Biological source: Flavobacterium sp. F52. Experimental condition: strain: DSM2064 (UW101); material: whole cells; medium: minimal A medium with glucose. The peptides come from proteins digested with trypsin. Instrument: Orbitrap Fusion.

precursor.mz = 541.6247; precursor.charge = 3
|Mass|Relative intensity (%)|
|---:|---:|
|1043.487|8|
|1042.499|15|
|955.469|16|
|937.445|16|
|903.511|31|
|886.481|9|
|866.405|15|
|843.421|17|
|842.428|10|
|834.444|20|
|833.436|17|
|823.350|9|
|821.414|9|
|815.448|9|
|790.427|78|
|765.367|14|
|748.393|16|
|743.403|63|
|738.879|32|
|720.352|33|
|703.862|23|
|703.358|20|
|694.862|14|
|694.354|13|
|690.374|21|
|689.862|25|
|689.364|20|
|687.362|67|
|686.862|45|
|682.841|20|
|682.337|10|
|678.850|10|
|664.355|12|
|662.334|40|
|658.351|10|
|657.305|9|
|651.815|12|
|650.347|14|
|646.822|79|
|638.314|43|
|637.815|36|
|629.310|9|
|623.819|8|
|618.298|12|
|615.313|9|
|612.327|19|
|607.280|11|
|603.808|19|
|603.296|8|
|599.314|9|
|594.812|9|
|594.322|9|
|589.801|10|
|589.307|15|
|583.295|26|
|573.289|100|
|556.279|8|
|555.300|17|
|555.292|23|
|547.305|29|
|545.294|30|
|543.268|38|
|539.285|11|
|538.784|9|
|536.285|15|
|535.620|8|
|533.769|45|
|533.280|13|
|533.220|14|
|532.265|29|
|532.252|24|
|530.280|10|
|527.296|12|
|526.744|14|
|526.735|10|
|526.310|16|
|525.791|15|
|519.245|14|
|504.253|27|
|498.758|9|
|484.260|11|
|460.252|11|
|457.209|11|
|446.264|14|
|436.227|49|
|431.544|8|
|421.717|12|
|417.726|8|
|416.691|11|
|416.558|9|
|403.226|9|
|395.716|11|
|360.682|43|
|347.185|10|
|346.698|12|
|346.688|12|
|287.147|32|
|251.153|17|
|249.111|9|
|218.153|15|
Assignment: HLGQHFLKDESIAK [secure]
Modified residues: none | Molecular formula: C73H115N21O21 | Theoretical neutral mass: 1621.8576 Da | Mass error: -3.3 ppm | Explained intensity: 52% | Cleavages seen: 13 of 13 | Protein match: Ribosomal RNA small subunit methyltransferase A (rsmA, A0AAC9D3F2) | Protein positions: 9-22 | Residues the ladder does not order: none
Labelled peaks:
  218.153 y2 +AK
  547.305 y5 +ESI
  662.334 y6 +D
  790.427 y7 +K
  395.716 y7^2+
  903.511 y8 +L
  525.791 y9^2+ +F
  594.322 y10^2+ +H
  658.351 y11^2+ +Q
  686.862 y12^2+ +G
  743.403 y13^2+ +L
  251.153 b2 +HL
  436.227 b4 +GQ
  573.289 b5 +H
  287.147 b5^2+
  720.352 b6 +F
  360.682 b6^2+
  833.436 b7 +L
  538.784 b9^2+ +KD
  603.296 b10^2+ +E
  646.822 b11^2+ +S
  703.358 b12^2+ +I
  738.879 b13^2+ +A
  530.280 y5-NH3
  886.481 y8-NH3
  637.815 b11-H2O^2+
  638.314 b11-NH3^2+
  694.354 b12-H2O^2+
  545.294 a5
  535.620 precursor-H2O^3+
  526.310 HFLK internal
  539.285 b9^2+ isotope
  687.362 y12^2+ isotope
  703.862 b12^2+ isotope
Another precursor seems to contribute: RAFENFTAK, charge 2, m/z 542.28; its peaks: b4 504.253, b5 618.298, b6 765.367, b8 937.445